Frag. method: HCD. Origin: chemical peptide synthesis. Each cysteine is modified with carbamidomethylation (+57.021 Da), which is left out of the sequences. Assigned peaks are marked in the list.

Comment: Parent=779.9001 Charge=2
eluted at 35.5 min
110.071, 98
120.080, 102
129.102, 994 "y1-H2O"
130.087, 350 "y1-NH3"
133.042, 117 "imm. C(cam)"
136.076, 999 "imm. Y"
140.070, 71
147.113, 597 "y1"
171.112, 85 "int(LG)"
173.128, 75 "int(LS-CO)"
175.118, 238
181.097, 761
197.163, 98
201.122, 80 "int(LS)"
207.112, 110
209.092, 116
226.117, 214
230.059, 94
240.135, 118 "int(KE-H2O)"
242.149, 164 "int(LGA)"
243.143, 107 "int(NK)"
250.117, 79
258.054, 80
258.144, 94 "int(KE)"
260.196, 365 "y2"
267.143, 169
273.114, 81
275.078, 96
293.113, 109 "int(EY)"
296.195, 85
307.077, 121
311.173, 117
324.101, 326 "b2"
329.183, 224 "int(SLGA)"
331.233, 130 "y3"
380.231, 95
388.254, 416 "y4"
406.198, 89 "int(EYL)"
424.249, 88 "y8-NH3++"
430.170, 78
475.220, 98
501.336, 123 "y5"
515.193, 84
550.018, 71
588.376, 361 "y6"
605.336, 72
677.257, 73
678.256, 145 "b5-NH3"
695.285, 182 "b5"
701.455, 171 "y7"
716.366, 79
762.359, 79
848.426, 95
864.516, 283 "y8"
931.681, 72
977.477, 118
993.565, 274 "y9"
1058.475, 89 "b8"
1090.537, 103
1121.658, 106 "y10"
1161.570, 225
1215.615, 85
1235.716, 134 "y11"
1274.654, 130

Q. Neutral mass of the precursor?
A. Result 1557.786 Da; calc: (m/z − 1.00728) × 2.

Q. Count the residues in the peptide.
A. 13 residues.

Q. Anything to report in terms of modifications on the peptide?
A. No, none.

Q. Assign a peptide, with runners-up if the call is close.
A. YCNKEYLSLGALK
How sure: almost certain
Other candidates: none

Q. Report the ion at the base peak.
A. The peak at m/z 136.076 is the ion imm. Y, which here means the immonium ion of tyrosine.

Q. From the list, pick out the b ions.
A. b2, b5 and b8.